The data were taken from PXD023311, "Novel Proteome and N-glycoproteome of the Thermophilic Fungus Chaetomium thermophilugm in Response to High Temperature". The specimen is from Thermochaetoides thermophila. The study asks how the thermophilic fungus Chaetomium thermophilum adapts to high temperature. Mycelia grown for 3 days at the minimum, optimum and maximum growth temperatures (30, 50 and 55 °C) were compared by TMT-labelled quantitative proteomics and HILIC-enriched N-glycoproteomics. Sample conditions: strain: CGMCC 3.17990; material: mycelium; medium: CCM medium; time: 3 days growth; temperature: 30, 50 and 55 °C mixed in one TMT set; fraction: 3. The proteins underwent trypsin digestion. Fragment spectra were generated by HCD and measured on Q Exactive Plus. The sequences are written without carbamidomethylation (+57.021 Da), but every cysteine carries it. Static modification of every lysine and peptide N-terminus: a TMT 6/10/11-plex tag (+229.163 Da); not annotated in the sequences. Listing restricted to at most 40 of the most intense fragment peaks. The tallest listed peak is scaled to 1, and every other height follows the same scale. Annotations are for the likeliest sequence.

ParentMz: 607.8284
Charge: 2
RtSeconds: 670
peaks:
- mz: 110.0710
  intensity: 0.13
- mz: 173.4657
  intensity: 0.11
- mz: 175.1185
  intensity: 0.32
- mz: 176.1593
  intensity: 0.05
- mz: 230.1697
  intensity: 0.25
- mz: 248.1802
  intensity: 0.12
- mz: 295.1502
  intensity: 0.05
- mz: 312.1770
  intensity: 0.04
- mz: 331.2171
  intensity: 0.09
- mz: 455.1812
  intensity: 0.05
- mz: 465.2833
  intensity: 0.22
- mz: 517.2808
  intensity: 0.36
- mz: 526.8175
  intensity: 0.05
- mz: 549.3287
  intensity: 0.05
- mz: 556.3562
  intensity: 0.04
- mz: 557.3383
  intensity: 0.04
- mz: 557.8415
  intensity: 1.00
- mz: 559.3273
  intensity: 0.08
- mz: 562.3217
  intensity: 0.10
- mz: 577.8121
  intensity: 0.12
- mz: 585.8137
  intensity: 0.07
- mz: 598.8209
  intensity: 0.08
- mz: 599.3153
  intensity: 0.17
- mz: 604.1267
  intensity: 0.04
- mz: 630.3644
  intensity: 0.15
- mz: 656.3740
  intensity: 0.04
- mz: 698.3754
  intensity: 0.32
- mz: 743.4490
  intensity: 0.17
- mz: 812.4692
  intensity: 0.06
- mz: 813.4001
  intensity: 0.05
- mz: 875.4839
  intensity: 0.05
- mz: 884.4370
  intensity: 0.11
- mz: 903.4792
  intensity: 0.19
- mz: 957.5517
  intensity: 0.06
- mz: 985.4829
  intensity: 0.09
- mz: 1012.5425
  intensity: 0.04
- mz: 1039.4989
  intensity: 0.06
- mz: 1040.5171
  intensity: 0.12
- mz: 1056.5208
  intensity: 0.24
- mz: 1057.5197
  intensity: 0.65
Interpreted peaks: 175.1185 [y1]; 312.1770 [y2]; 698.3754 [y5]; 813.4001 [y6]; 884.4370 [y7]; 331.2171 [b1]; 517.2808 [b3]; 630.3644 [b4]; 743.4490 [b5]; 903.4792 [b6]; 295.1502 [y2-NH3]; 455.1812 [y3-NH3]; 875.4839 [a6]; 598.8209 [precursor-H2O 2+]; 599.3153 [precursor-NH3 2+]; 110.0710 [H immonium]; 230.1697 [cleaved tag]
Sequence: TADIICHR
Posterior probability: 99%
Runners-up: none
Formula: C48[13C]4H88N15[15N]O15S
Monoisotopic mass: 1213.6440 Da
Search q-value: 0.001
Termini: one end was not made by the enzyme